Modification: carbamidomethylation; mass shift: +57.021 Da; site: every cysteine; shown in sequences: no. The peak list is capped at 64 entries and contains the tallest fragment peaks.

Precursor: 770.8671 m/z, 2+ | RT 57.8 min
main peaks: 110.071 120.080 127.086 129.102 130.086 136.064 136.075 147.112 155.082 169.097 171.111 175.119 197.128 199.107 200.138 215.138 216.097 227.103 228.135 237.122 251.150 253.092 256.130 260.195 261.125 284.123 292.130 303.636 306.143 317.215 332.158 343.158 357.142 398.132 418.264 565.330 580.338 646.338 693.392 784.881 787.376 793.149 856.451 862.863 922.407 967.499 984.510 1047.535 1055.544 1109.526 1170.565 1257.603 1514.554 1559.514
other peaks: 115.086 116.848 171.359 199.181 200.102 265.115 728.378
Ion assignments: y(1) = 147.112; y(2) = 260.195; y(3) = 317.215; y(4) = 418.264; y(5) = 565.330; y(6) = 693.392; y(7) = 856.451; y(8) = 984.510; y(9) = 1055.544; y(10) = 1170.565; y(11) = 1257.603; b(2) = 155.082; b(3) = 284.123; y(1)-H2O = 129.102; y(1)-NH3 = 130.086; a(2) = 127.086; a(3) = 256.130; internal-GI = 171.111; internal-PE-CO = 199.107; internal-AQ = 200.102; internal-PE = 227.103; internal-QY = 292.130; internal-FTG = 306.143; imm(F) = 120.080; imm(Y) = 136.075
Candidate: GPESDAQYQFTGIK (99%)
Error: -0.6 ppm
Share of listed intensity explained: 59%
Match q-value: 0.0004
Protein match: ATP synthase F(0) complex subunit k, mitochondrial (ATP5MK, Q96IX5)
Measured neutral mass: 1539.720 Da
Termini: one end was not made by the enzyme

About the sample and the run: Species in the dataset: Caenorhabditis elegans and Homo sapiens. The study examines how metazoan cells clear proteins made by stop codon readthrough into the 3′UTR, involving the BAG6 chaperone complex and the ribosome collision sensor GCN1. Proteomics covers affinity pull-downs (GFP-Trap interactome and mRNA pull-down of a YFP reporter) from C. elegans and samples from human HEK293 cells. The proteins were cleaved with trypsin. The measurements used Q Exactive HF as the mass spectrometer and HCD for fragmentation.